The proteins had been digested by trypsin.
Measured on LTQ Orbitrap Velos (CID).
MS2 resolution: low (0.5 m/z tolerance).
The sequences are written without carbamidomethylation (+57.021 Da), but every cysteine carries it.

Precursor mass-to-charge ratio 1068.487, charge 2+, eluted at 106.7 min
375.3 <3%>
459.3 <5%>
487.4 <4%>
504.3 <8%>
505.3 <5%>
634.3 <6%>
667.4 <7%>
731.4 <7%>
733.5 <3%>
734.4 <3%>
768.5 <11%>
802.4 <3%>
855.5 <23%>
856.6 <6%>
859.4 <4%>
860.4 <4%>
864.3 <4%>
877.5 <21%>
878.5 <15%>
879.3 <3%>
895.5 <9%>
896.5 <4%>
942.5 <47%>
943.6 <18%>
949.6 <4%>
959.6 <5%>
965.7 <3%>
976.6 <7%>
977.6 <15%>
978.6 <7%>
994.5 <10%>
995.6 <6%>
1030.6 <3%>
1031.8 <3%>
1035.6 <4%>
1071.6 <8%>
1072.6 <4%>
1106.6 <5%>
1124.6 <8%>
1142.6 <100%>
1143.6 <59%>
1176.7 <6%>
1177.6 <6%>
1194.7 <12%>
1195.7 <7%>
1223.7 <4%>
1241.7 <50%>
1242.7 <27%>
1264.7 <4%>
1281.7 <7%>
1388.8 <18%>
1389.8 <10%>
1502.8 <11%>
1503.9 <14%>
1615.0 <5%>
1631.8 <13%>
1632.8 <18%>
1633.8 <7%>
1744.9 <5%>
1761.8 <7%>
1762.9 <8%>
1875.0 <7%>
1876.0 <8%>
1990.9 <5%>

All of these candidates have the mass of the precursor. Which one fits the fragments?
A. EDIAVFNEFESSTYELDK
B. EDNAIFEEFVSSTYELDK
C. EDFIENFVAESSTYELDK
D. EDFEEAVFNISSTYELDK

Result: C, EDFIENFVAESSTYELDK. The number of matched b and y ions is 13 for A, 11 for B, 22 for C and 12 for D.

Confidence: very strong
Identified fragments: 504.3: y4, 505.3: b4, 634.3: b5, 667.4: y5, 731.4: b6-NH3, 768.5: y6, 855.5: y7, 856.6: y7 isotope, 877.5: b7-H2O, 895.5: b7, 896.5: b7 isotope, 942.5: y8, 943.6: y8 isotope, 976.6: b8-H2O, 977.6: b8-NH3, 978.6: b8-NH3 isotope, 994.5: b8, 995.6: b8 isotope, 1071.6: y9, 1072.6: y9 isotope, 1124.6: y10-H2O, 1142.6: y10, 1143.6: y10 isotope, 1176.7: b10-H2O, 1177.6: b10-NH3, 1194.7: b10, 1195.7: b10 isotope, 1223.7: y11-H2O, 1241.7: y11, 1242.7: y11 isotope, 1264.7: b11-NH3, 1281.7: b11, 1388.8: y12, 1389.8: y12 isotope, 1502.8: y13, 1631.8: y14, 1632.8: b14, 1633.8: b14 isotope, 1744.9: y15, 1761.8: b15, 1762.9: b15 isotope